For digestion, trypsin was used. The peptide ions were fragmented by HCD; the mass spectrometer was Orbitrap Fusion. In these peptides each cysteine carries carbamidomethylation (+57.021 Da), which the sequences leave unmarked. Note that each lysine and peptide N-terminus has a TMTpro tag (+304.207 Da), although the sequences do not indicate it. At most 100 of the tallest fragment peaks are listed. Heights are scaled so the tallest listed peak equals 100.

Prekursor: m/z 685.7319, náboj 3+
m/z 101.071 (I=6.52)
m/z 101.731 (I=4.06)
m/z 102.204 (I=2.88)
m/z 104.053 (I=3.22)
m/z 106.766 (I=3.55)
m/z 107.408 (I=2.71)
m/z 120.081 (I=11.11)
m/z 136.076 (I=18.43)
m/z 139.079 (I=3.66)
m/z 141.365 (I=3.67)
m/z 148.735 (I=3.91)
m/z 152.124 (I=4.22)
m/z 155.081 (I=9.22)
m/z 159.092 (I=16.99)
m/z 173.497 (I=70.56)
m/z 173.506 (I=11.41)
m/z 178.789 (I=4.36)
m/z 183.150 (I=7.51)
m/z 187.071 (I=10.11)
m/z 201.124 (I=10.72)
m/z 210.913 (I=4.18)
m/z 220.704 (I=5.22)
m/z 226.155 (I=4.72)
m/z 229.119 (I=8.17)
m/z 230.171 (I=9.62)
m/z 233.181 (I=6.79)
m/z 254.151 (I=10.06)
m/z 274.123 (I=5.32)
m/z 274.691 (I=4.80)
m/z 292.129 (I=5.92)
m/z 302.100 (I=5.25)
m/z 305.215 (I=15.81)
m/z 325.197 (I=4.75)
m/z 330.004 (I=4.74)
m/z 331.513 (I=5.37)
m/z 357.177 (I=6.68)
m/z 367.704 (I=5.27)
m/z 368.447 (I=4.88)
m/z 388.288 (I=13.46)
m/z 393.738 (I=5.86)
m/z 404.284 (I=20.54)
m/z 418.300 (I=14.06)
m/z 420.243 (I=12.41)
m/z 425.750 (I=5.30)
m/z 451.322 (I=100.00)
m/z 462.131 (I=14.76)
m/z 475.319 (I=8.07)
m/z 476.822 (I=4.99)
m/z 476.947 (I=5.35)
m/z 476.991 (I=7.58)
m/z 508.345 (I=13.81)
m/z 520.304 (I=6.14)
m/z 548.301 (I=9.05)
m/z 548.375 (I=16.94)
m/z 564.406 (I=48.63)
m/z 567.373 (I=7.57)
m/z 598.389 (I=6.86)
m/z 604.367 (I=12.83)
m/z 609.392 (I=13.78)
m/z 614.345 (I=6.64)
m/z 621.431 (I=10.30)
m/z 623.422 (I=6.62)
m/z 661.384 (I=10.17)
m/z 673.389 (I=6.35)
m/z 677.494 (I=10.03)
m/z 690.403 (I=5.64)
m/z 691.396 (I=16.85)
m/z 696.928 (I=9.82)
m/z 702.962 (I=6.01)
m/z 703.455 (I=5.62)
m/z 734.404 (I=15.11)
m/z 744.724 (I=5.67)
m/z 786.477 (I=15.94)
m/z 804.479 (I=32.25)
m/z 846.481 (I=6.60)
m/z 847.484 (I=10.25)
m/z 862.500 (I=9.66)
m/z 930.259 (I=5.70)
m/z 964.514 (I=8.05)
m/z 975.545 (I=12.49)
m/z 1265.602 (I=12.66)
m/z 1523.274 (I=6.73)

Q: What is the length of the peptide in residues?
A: 13 residues long.

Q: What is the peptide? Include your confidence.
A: VAQ(deam)SLCGEDLIIK
Estimated probability: 90%

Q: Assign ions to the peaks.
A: internal GED (302.10), tag ion (305.22), b1 (404.28), y1 (451.32), internal CGED (462.13), b2 (475.32), y2 (564.41), b3 (604.37), b4-H2O (673.39), y3 (677.49), b4 (691.40), b5-H2O (786.48), b5 (804.48), b6 (964.51), b9 (1265.60)

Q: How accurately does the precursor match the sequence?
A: The computed m/z is 685.7266; the error is therefore +7.8 ppm.

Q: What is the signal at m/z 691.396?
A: Identity of m/z 691.396: b4 - the first 4 residues (VAQS), charge 1+.